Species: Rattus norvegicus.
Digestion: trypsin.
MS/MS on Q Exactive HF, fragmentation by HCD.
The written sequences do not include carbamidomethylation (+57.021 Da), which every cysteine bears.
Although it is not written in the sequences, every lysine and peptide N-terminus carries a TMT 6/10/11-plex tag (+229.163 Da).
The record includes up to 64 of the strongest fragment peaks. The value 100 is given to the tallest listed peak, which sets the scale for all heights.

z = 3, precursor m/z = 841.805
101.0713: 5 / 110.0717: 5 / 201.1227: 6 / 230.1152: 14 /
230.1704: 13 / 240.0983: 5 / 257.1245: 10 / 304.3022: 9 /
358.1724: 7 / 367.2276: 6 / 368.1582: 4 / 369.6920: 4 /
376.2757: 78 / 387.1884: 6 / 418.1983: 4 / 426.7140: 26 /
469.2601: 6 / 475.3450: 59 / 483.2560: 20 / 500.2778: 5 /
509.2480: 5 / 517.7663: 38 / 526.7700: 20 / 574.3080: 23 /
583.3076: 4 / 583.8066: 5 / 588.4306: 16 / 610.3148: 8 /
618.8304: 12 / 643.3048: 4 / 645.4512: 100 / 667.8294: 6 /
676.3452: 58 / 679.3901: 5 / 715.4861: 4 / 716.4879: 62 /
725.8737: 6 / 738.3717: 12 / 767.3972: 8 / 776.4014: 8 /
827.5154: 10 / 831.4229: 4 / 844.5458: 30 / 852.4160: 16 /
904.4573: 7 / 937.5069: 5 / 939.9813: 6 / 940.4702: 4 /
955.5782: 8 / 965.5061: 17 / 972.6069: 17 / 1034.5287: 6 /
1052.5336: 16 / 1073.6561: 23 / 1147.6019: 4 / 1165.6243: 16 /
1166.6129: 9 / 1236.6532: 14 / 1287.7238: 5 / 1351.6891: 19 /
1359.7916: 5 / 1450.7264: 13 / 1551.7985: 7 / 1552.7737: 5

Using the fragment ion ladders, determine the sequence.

The precursor at m/z 841.805 with charge 3+ has a neutral mass of 2522.393 Da.

y series (read from the C-terminus; start 19.018, water plus a proton):
y1 376.2757: +357.2579 = K(+229.16)
y2 475.3450: +99.0693 = V
y3 588.4306: +113.0856 = L/I
y4 645.4512: +57.0206 = G
y5 716.4879: +71.0367 = A
y6 844.5458: +128.0579 = Q
y7 972.6069: +128.0611 = Q
y8 1073.6561: +101.0492 = T
Gap from the last y ion to MH+: 1449.74 = an unresolved gap

b series, read from the N-terminus, starting from a proton (1.007):
b1 367.2276: +366.2203 = H with the terminal +229.16
b3 610.3148: +243.0872 = a gap that fits D + Q, or E + N, or G + W (order open)
b4 738.3717: +128.0569 = Q
b5 852.4160: +114.0443 = N
b6 965.5061: +113.0901 = L/I
b7 1052.5336: +87.0275 = S
b8 1165.6243: +113.0907 = L/I
b9 1236.6532: +71.0289 = A
b10 1351.6891: +115.0359 = D
b12 1551.7985: +200.1094 = a gap that fits L/I + S, or T + V (order open)

b 1351.6891 plus y 1073.6561 differs from the neutral mass plus two protons by 99.06 = V

The steps fix H[gap 243.0872]QNLSLADVTQQAGLVK, where a mass stands for residues that they leave open. Each L may be isoleucine.

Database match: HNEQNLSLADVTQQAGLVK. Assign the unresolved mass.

Gap 243.0872 -> NE (243.086)
Calculated mass 2522.386 Da; observed 2522.393 Da.

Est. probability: 99%
Peak labels: Imm-Q at 101.0713, Imm-H at 110.0717, internal LS at 201.1227, internal TQ at 230.1152, tag ion at 230.1704, internal QQ at 257.1245, internal TQQ at 358.1724, b1 at 367.2276, b4^2 at 369.6920, y1 at 376.2757, internal SLAD at 387.1884, b5-NH3^2 at 418.1983, b5^2 at 426.7140, y2 at 475.3450, b6^2 at 483.2560, b7-H2O^2 at 517.7663, b7^2 at 526.7700, b8-H2O^2 at 574.3080, b8^2 at 583.3076, b8^2+i at 583.8066, y3 at 588.4306, b3 at 610.3148, b9^2 at 618.8304, y4 at 645.4512, b10-NH3^2 at 667.8294, b10^2 at 676.3452, y5 at 716.4879, b11^2 at 725.8737, b4 at 738.3717, b12-H2O^2 at 767.3972, b12^2 at 776.4014, y6-NH3 at 827.5154, b13-H2O^2 at 831.4229, y6 at 844.5458, b5 at 852.4160, b14^2 at 904.4573, a6 at 937.5069, b15^2 at 939.9813, y7-NH3 at 955.5782, b6 at 965.5061, y7 at 972.6069, b7-H2O at 1034.5287, b7 at 1052.5336, y8 at 1073.6561, b8-H2O at 1147.6019, b8 at 1165.6243, b9 at 1236.6532, b10 at 1351.6891, b12 at 1551.7985